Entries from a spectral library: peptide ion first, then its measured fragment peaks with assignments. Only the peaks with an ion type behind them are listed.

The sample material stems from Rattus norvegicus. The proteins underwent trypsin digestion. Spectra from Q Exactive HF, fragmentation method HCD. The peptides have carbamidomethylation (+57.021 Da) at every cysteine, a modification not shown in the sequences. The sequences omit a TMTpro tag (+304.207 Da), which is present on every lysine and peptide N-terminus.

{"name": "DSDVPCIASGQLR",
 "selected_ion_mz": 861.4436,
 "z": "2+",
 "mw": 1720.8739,
 "mass": [158.092,175.119,271.177,288.203,305.214,371.175,420.241,442.212,560.313,622.301,631.353,693.371,721.369,1001.519,1100.586,1302.648],
 "RelativeIntensity": [2453,10000,711,754,4567,1975,4014,1070,726,6488,839,636,3313,4488,6555,2750],
 "label": ["y1-NH3","y1","y2-NH3","y2","tag ion","PCI internal","b1","PCIA internal","y5","b3","y6","a4","b4","y9","y10","y12"]}
ID confidence: 99%